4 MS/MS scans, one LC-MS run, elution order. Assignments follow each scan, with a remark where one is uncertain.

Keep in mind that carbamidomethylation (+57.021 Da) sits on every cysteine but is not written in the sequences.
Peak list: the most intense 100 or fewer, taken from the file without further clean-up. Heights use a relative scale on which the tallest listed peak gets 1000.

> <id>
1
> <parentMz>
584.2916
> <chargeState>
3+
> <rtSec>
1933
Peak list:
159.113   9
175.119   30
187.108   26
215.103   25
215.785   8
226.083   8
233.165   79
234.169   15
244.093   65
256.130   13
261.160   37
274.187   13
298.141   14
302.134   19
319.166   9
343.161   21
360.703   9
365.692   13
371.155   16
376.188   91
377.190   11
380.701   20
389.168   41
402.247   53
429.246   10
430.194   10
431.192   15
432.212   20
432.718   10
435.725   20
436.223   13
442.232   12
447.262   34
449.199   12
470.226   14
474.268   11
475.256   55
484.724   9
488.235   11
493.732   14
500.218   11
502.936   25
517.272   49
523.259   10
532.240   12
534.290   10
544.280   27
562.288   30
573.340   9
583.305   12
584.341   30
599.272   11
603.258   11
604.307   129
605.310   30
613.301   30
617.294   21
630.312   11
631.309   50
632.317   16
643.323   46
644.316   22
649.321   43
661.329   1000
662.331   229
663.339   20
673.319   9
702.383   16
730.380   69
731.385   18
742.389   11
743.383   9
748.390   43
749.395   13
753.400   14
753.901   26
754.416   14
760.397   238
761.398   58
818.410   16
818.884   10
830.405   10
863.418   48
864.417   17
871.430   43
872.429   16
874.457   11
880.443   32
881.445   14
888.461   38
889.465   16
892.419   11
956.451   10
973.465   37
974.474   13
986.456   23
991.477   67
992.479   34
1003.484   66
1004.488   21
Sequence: IFDVSSVN[Deamidated]QVGSDQVR
Est. probability: 98%
Molecular formula: C74H119N21O28
Mass error: -0.2 ppm
Protein match: Heme-binding protein A (hbpA, A0A0D8FTQ9)
Peaks accounted for:
int. VS-CO 159.113
y(1)+ 175.119
int. VS 187.108
int. DV 215.103
a(2)+ 233.165
a(2)+ 13C 234.169
int. N[Deamidated]Q 244.093
b(2)+ 261.160
y(2)+ 274.187
int. DVS 302.134
int. VN[Deamidated]Q 343.161
b(3)+ 376.188
b(3)+ 13C 377.190
y(7)++ 380.701
int. DVSS 389.168
y(3)+ 402.247
int. SVN[Deamidated]Q 430.194
y(8)-H2O++ 435.725
y(8)-H2O++ 13C 436.223
int. VN[Deamidated]QV 442.232
a(4)+ 447.262
b(4)+ 475.256
y(9)-NH3++ 493.732
y(4)+ 517.272
a(5)+ 534.290
b(5)-H2O+ 544.280
b(5)+ 562.288
y(5)+ 604.307
y(5)+ 13C 605.310
b(6)-H2O+ 631.309
b(6)-H2O+ 13C 632.317
y(6)-H2O+ 643.323
b(6)+ 649.321
y(6)+ 661.329
y(6)+ 13C 662.331
y(6)+ 13C2 663.339
b(7)-H2O+ 730.380
b(7)-H2O+ 13C 731.385
y(7)-H2O+ 742.389
b(7)+ 748.390
b(7)+ 13C 749.395
y(7)+ 760.397
y(7)+ 13C 761.398
b(8)+ 863.418
b(8)+ 13C 864.417
y(8)-NH3+ 871.430
y(8)-NH3+ 13C 872.429
y(8)+ 888.461
y(8)+ 13C 889.465
b(9)-H2O+ 973.465
b(9)-H2O+ 13C 974.474
y(9)-NH3+ 986.456
b(9)+ 991.477
b(9)+ 13C 992.479
y(9)+ 1003.484
y(9)+ 13C 1004.488

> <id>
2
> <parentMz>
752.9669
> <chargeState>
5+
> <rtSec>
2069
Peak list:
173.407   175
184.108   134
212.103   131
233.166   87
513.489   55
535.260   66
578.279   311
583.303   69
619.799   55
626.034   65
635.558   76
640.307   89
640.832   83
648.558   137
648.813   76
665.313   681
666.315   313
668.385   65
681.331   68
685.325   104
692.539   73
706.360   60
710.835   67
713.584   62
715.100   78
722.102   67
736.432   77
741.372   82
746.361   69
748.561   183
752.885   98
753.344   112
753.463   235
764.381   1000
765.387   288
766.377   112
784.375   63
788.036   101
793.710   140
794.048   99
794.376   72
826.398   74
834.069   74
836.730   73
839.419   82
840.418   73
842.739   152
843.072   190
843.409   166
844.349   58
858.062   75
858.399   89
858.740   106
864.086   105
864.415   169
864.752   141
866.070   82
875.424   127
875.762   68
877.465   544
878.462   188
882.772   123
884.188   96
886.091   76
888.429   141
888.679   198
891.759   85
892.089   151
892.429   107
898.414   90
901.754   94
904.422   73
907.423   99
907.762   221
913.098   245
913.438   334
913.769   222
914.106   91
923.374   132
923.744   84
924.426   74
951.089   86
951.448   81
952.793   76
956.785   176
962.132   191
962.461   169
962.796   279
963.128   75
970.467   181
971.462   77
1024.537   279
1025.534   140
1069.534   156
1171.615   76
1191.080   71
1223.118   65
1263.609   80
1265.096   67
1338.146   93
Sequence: NPPAGSYHLGTIAMANTGKPHSN[Deamidated]GSQFFIVSGTSGEK
Est. probability: 60%
Alternative assignments: NPPAGSYHLGTIAMANTGKPHSNGSQ[Deamidated]FFIVSGTSGEK - 10%; NPPAGSYHLGTIAMAN[Deamidated]TGKPHSNGSQFFIVSGTSGEK - 10%
Positional isomers that this scan does not fully resolve.
Protein match: Peptidyl-prolyl cis-trans isomerase (cypB, A0A0D8FTG1)
Peaks accounted for, assuming the first:
a(2)+ 184.108
b(2)+ 212.103
y(6)+ 578.279
y(7)+ 665.313
y(7)+ 13C 666.315
y(13)-NH3++ 685.325
b(15)++ 741.372
y(8)-H2O+ 746.361
y(8)+ 764.381
y(8)+ 13C 765.387
y(23)+++ 784.375
b(26)+++ 864.086
b(26)+++ 13C 864.415
b(26)+++ 13C2 864.752
y(9)+ 877.465
y(9)+ 13C 878.462
b(27)+++ 913.098
b(27)+++ 13C 913.438
b(27)+++ 13C2 913.769
b(27)+++ 13C3 914.106
b(28)+++ 962.132
b(28)+++ 13C 962.461
b(28)+++ 13C2 962.796
b(28)+++ 13C3 963.128
y(10)+ 1024.537
y(10)+ 13C 1025.534
y(11)+ 1171.615

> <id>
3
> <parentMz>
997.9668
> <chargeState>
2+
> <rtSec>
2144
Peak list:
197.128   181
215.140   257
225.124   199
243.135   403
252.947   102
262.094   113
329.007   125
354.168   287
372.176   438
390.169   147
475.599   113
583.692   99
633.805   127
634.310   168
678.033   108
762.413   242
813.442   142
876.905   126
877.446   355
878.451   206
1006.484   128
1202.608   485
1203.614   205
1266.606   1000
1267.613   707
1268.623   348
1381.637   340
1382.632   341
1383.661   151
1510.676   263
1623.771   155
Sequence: EIELEDPYEN[Deamidated]M[Oxidation]GAQLVK
Est. probability: 90%
Alternative assignments: EIELEDPYENM[Oxidation]GAQ[Deamidated]LVK - 10%
Positional isomers that this scan does not fully resolve.
Molecular formula: C86H135N19O33S
Mass error: +0.0 ppm
Protein match: Chaperonin GroEL (groEL2, A0A0D8FX83)
Peaks accounted for, assuming the first:
a(2)+ 215.140
b(2)-H2O+ 225.124
b(2)+ 243.135
b(3)-H2O+ 354.168
b(3)+ 372.176
int. PYE 390.169
y(11)++ 633.805
y(11)++ 13C 634.310
y(7)+ 762.413
y(15)++ 876.905
y(8)+ 877.446
y(8)+ 13C 878.451
y(9)+ 1006.484
y(11)-CH4SO+ 1202.608
y(11)-CH4SO+ 13C 1203.614
y(11)+ 1266.606
y(11)+ 13C 1267.613
y(11)+ 13C2 1268.623
y(12)+ 1381.637
y(12)+ 13C 1382.632
y(13)+ 1510.676
y(14)+ 1623.771

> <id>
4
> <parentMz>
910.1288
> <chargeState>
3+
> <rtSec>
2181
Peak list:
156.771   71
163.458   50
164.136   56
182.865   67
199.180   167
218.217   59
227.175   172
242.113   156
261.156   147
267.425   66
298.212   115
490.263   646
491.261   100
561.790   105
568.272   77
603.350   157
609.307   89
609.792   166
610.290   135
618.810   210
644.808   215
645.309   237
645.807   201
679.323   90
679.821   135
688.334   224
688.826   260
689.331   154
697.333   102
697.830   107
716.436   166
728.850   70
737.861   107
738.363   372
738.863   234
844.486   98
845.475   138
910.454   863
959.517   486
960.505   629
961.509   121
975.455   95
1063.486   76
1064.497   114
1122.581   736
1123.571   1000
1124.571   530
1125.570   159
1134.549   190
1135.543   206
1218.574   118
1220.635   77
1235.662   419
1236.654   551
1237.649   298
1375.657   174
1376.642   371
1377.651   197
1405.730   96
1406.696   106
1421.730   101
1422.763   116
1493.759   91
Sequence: LIAYNDQ[Deamidated]SSAATASVLYNQ[Deamidated]LITQNK
Est. probability: 30%
Alternative assignments: LIAYN[Deamidated]DQSSAATASVLYNQ[Deamidated]LITQNK - 30%; LIAYNDQSSAATASVLYN[Deamidated]Q[Deamidated]LITQNK - 20%; LIAYNDQ[Deamidated]SSAATASVLYN[Deamidated]QLITQNK - 5%
Positional isomers that this scan does not fully resolve.
Protein match: Leucine-specific-binding protein (livK, A0A0D8FQH3)
Peaks accounted for, assuming the first:
a(2)+ 199.180
b(2)+ 227.175
y(2)+ 261.156
b(3)+ 298.212
y(4)+ 490.263
y(9)++ 561.790
y(5)+ 603.350
y(6)+ 716.436
y(7)+ 845.475
y(8)+ 959.517
b(9)-H2O+ 975.455
b(10)+ 1064.497
y(9)+ 1122.581
y(21)++ 1134.549
b(11)+ 1135.543
b(12)-H2O+ 1218.574
y(10)+ 1235.662
b(14)-H2O+ 1376.642
b(14)-H2O+ 13C 1377.651

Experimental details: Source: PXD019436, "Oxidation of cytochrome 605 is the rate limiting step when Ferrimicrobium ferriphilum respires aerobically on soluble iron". The sample analysed here came from Ferrimicrobium acidiphilum DSM 19497. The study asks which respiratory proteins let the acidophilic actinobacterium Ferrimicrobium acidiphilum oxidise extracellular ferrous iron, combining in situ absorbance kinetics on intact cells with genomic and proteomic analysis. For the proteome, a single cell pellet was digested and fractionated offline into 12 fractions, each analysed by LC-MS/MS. Sample conditions: strain: DSM 19497; material: cells. Protein digestion was performed with trypsin. Instrument = Orbitrap Fusion; fragmentation = HCD.